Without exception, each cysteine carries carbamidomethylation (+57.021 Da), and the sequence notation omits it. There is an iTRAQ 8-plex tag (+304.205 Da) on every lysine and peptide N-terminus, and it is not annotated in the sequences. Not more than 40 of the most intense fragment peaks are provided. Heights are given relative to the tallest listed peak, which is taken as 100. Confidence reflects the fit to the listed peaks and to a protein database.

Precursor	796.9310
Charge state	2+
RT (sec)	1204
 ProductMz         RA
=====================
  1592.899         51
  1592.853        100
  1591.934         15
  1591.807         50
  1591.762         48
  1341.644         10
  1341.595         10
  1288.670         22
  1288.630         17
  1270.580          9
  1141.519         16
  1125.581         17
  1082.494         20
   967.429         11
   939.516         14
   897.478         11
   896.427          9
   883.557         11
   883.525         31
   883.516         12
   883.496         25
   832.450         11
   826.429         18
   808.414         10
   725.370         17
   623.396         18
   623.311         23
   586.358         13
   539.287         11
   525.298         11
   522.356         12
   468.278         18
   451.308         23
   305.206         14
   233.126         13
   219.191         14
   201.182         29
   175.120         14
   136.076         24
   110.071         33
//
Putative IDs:
* YGHVMDLVAQR, probability 99%
Modified residues: only the fixed ones
Share of listed intensity explained: 29%
Backbone bonds with an ion: 5 of 10
Observed mass: 1591.847 Da
Peak labels:
  110.071 immonium H
  136.076 immonium Y
  175.120 y1
  468.278 b1
  525.298 b2
  586.358 y5
  832.450 y7
  1125.581 y10
  1592.853 parent

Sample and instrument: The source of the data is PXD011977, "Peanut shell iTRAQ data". organism=Arachis hypogaea. Recorded for this sample: run type: fraction series; material: shell; extract: high-pH reversed-phase peptide fraction; itraq channels: mixed treatment conditions. Digestion was done with trypsin. Instrument for these spectra: TripleTOF 5600.